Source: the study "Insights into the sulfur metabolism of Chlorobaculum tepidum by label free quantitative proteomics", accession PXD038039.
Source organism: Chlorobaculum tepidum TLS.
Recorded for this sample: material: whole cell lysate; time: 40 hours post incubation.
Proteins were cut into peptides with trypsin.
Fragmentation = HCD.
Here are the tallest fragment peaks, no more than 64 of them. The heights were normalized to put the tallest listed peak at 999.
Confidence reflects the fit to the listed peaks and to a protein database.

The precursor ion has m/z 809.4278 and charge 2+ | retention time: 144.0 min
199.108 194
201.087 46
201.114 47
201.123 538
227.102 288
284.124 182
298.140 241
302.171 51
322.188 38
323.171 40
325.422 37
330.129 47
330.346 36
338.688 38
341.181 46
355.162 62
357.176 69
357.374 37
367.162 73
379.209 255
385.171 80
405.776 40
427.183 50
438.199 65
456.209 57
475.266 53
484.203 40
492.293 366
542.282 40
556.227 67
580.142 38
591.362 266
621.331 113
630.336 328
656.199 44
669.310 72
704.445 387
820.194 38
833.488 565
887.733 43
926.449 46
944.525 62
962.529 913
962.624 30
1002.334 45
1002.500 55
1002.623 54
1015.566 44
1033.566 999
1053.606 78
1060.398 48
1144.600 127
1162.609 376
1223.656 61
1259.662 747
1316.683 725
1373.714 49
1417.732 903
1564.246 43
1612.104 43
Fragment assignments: 322.188 -> y2+ | 379.209 -> y3+ | 492.293 -> y4+ | 591.362 -> y5+ | 704.445 -> y6+ | 833.488 -> y7+ | 962.529 -> y8+ | 1033.566 -> y9+ | 1162.609 -> y10+ | 1259.662 -> y11+ | 630.336 -> y11++ | 1316.683 -> y12+ | 1417.732 -> y13+ | 201.123 -> b2+ | 302.171 -> b3+ | 475.266 -> y4-NH3+ | 944.525 -> y8-H2O+ | 1015.566 -> y9-H2O+ | 1144.600 -> y10-H2O+ | 621.331 -> y11-H2O++ | 341.181 -> b4-H2O+ | 199.108 -> internal-PE-CO | 201.087 -> internal-EA | 227.102 -> internal-PE | 284.124 -> internal-GPE | 298.140 -> internal-PEA | 330.129 -> internal-EAE | 355.162 -> internal-GPEA | 385.171 -> internal-TGPE | 427.183 -> internal-PEAE | 556.227 -> internal-PEAEE | 669.310 -> internal-PEAEEL
Proposed sequence: TVTGPEAEELVLGFR 0.99
Mods: none
Chemical formula: C72H116N18O24
Monoisotopic mass: 1616.8410 Da
Error: +0.0 ppm
Protein: Peptidase, M16 family (CT1548, Q8KC77)
Protein positions: 302-316
Observed mass: 1616.841 Da